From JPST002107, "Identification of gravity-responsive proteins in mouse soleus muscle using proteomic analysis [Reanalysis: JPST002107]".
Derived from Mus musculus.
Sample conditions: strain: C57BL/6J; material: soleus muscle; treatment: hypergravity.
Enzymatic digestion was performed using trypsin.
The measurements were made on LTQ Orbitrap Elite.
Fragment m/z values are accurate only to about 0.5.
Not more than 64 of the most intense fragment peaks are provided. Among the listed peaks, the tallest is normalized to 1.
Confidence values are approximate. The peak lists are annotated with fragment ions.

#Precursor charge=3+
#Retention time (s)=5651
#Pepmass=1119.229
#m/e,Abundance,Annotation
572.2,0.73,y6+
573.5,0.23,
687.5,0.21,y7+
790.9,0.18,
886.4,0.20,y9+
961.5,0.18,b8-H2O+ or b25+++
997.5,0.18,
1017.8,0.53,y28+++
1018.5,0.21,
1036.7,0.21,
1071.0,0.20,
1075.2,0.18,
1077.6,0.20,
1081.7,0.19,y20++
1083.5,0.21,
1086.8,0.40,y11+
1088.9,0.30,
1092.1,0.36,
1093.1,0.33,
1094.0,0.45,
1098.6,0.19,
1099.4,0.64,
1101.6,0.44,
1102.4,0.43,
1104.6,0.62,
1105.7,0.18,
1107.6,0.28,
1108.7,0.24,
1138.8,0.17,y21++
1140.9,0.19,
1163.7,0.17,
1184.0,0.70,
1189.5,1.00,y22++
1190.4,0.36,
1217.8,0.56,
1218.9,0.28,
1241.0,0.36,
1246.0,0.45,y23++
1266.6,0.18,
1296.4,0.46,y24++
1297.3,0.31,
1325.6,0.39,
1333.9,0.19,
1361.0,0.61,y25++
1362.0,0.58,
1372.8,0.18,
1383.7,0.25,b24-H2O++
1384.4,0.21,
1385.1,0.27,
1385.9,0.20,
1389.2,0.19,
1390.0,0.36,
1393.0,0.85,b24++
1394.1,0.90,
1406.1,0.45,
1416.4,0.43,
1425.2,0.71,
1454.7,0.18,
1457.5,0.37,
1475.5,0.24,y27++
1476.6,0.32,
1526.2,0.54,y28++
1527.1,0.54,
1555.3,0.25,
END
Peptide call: (+57.02)-TFTTQETITNAETAKEWFLEAAKDPSAVAK
How sure: very low
Alternatives: TFTTQE(+57.02)TITNAETAKEWFLEAAKDPSAVAK [very low]
Positional isomers that this scan does not fully resolve.
Neutral mass: 3354.665 Da